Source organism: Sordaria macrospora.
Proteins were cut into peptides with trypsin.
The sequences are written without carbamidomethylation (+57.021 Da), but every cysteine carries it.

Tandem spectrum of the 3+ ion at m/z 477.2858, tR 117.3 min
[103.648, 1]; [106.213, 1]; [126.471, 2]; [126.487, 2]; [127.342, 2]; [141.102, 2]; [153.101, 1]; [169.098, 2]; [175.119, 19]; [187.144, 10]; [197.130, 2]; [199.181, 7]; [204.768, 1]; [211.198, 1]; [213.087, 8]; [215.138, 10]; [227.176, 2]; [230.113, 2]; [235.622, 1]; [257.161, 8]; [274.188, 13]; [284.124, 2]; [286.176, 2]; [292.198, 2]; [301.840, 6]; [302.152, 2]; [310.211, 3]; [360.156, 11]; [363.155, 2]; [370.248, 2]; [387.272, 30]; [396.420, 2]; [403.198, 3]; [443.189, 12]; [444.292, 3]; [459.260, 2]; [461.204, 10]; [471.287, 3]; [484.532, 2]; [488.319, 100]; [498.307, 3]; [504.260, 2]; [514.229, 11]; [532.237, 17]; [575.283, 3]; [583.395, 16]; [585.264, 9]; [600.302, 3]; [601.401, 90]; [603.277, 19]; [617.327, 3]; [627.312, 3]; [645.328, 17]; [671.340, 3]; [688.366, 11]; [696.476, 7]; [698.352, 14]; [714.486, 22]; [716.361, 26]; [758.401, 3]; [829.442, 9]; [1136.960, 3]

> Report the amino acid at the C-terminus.
Arginine [R].

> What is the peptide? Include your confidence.
APDFTALILTLVR [firm]

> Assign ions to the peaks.
mz,ion
175.12,y(1)
274.19,y(2)
387.27,y(3)
488.32,y(4)
601.40,y(5)
714.49,y(6)
169.10,b(2)
284.12,b(3)
532.24,b(5)
603.28,b(6)
716.36,b(7)
829.44,b(8)
257.16,y(2)-NH3
370.25,y(3)-NH3
583.40,y(5)-H2O
292.20,y(5)-H2O^2
696.48,y(6)-H2O
514.23,b(5)-H2O
585.26,b(6)-H2O
698.35,b(7)-H2O
141.10,a(2)
575.28,a(6)
688.37,a(7)
187.14,internal LT-CO
197.13,internal LT-H2O
199.18,internal LI-CO
213.09,internal PD
215.14,internal LT
227.18,internal LI
286.18,internal TAL
360.16,internal PDF
461.20,internal PDFT
645.33,internal PDFTAL

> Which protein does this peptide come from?
Ran guanine nucleotide release factor (SMACR_05916, A0A8S8ZTW3), residues 126 to 138; the same sequence is also encoded elsewhere (other genes: 1).

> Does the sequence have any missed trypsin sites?
None were missed.

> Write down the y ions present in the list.
y1, y2, y3, y4, y5 and y6.